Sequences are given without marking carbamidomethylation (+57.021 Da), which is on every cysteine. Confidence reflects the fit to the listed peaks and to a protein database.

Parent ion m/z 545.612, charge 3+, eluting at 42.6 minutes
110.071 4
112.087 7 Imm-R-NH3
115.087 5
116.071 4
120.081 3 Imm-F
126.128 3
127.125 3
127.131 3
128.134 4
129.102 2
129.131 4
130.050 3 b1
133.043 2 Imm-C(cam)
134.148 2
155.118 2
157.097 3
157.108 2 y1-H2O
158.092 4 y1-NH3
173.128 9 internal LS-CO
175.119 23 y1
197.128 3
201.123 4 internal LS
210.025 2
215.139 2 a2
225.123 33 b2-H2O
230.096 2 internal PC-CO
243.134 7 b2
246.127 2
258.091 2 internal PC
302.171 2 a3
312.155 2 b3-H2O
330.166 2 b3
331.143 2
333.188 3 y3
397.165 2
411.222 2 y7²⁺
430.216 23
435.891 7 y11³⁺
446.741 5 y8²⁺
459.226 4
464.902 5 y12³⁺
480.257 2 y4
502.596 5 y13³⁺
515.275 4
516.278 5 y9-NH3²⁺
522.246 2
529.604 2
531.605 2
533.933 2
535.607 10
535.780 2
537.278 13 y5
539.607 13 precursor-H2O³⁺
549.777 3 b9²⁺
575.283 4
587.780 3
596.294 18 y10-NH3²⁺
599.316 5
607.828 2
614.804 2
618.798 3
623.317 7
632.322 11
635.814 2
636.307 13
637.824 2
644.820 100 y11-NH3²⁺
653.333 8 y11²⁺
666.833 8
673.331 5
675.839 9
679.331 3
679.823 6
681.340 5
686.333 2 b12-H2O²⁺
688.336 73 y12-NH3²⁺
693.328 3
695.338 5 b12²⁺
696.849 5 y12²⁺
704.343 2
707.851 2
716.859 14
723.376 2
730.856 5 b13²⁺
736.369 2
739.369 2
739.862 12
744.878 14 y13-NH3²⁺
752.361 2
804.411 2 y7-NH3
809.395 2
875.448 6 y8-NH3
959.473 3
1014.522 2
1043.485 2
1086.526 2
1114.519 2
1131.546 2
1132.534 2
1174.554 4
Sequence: [Acetyl]-SLSPCRAQRGFSAR
Assignment confidence: 0.99
Could also be: -
Modifications: acetylation on the N-terminus; Formula: C67H111N25O21S; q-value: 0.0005; Neutral mass: 1633.814 Da

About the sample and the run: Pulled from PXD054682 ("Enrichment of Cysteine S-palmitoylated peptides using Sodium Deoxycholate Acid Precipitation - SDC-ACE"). Species in the dataset: Acyrthosiphon pisum and Mus musculus. Sample conditions: material: tissue membrane protein fraction (pooled TMT mix of six tissues); tmt channels: kidney, heart, brain, liver, brown adipose tissue, white adipose tissue (2 replicates each), tissue mixture; extract: SDC-ACE enriched de-palmitoylated peptides; method: TMTpro labelling, high pH RP fractionation, Orbitrap Exploris 480, HCD; fraction: high pH fraction 03. Proteolytic enzyme: trypsin. MS2 fragmentation method: HCD.